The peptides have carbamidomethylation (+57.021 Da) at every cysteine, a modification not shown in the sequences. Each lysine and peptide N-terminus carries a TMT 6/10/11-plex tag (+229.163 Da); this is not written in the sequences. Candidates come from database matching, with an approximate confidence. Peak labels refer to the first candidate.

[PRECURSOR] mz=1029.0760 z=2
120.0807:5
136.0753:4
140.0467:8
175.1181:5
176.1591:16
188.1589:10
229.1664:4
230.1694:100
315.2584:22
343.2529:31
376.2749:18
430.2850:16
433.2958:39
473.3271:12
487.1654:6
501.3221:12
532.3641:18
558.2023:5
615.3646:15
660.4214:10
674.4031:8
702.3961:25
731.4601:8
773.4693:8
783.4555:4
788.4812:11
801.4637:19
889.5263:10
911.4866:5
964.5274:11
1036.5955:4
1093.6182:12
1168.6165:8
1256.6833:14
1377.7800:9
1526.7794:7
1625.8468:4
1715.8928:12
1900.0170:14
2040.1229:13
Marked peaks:
376.2749 y_1
433.2958 y_2
532.3641 y_3
660.4214 y_4
731.4601 y_5
788.4812 y_6
889.5263 y_7
1036.5955 y_8
1093.6182 y_9
1256.6833 y_10
343.2529 b_1
430.2850 b_2
501.3221 b_3
615.3646 b_4
702.3961 b_5
801.4637 b_6
964.5274 b_7
1168.6165 b_9
783.4555 b_6-H2O
315.2584 a_1
473.3271 a_3
674.4031 a_5
773.4693 a_6
120.0807 imm F
136.0753 imm Y
230.1694 intact tag
Call: ISANSVYGFTGAQVGK
Conf.: 0.99
Mods: only the fixed ones; Molecular formula: C87[13C]8H151N21[15N]2O27; Calculated mass: 2056.1359 Da; Precursor mass error: +0.8 ppm; Share of listed intensity explained: 79%; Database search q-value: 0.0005; Protein match: DNA polymerase (NEMVEDRAFT_v1g233970, A7RH52); Residues: 683-698; Protein's organism: Nematostella vectensis; Measured neutral mass: 2056.137 Da

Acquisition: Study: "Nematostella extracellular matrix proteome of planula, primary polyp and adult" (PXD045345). Biological source: Nematostella vectensis. Sample conditions: material: decellularized mesoglea (extracellular matrix). Cleavage enzyme: trypsin. Data were collected on Q Exactive.